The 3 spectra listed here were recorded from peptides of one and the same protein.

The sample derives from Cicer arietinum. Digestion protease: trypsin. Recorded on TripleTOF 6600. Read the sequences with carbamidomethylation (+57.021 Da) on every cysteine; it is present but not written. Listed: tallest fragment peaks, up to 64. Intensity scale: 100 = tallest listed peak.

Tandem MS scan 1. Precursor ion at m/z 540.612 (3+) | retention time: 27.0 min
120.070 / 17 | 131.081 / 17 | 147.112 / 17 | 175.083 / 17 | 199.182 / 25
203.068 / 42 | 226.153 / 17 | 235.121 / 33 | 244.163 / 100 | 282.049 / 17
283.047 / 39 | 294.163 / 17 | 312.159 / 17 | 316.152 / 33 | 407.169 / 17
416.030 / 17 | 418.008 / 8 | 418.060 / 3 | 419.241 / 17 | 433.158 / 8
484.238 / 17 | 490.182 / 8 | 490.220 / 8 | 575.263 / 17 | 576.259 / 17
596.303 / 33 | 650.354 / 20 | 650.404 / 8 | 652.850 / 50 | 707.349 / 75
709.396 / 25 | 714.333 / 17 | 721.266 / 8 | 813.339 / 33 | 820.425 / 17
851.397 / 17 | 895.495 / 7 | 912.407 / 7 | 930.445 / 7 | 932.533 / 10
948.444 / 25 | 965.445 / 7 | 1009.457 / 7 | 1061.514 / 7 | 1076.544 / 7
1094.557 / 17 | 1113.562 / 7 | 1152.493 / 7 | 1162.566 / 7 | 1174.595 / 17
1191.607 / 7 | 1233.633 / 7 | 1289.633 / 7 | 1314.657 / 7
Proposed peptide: SDILPHAEIDAVDPK (firm)
Fragment matches: y2 at 244.16, y12++ at 652.85, b2 at 203.07, b3 at 316.15, y11++ at 596.30, y13++ at 709.40, y1 at 147.11, int VDP at 312.16, int LPHA at 419.24, y10 at 1094.56, y11-NH3 at 1174.60, y10-H2O at 1076.54, b11 at 1162.57, y11 at 1191.61

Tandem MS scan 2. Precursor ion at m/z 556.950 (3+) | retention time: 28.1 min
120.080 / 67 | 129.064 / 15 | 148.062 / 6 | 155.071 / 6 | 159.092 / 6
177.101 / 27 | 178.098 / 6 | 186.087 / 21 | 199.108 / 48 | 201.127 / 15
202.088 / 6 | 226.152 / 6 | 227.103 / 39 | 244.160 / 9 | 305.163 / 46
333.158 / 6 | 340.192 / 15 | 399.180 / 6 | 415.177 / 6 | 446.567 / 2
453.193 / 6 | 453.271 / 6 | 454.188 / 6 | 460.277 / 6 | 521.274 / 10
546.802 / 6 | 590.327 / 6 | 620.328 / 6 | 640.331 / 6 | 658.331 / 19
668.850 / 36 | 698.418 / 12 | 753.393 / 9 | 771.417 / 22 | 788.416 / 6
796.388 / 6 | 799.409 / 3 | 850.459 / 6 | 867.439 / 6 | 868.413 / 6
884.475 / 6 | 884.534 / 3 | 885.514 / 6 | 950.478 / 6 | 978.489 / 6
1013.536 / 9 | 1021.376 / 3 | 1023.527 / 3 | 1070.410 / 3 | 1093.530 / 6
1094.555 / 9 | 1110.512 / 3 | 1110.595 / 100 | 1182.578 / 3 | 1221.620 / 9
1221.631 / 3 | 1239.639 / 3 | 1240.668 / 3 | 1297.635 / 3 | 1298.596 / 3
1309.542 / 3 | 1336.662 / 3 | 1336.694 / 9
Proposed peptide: AGGFPEPEIIHYNPK (firm)
Fragment matches: y9 at 1110.60, immonium F at 120.08, int PE-CO at 199.11, a4 at 305.16, int PE at 227.10, y11++ at 668.85, y6 at 771.42, b3 at 186.09, y5 at 658.33, b2 at 129.06, y4 at 521.27, int PEIIHY at 753.39, y8 at 1013.54, y11 at 1336.69, b4 at 333.16, int PEII at 453.27, y9-H2O++ at 546.80, int PEIIH at 590.33, y10++ at 620.33, y10-H2O at 1221.63, y14++ at 799.41, y10 at 1239.64

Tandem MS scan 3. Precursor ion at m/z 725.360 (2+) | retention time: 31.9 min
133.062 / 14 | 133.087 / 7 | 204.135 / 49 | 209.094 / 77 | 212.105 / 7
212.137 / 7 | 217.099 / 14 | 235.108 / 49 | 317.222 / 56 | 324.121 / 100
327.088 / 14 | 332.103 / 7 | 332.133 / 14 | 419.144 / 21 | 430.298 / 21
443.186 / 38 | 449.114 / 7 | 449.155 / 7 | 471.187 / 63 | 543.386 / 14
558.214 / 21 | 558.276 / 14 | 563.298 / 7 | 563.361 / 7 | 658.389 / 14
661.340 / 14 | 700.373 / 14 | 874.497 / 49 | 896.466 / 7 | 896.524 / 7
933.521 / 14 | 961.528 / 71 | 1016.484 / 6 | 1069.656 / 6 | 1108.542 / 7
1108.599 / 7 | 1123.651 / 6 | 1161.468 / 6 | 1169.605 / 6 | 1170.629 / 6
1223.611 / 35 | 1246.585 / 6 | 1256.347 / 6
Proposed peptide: EPDFSTDDIILGK (firm)
Fragment matches: b3-H2O at 324.12, b2-H2O at 209.09, y9 at 961.53, b4-H2O at 471.19, y3 at 317.22, y2 at 204.14, int FS at 235.11, y8 at 874.50, y11 at 1223.61, b5-H2O at 558.21, int STDD at 419.14, y4 at 430.30, int FS-H2O at 217.10, y5 at 543.39, y10 at 1108.60, b11 at 1246.59

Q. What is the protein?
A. Chloroplast stem-loop binding protein of 41 kDa b, chloroplastic (LOC101504895, A0A1S2XU19).

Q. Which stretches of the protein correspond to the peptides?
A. SDILPHAEIDAVDPK (170-184), AGGFPEPEIIHYNPK (291-305), EPDFSTDDIILGK (361-373).

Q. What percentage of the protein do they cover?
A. 43/378 residues (11%).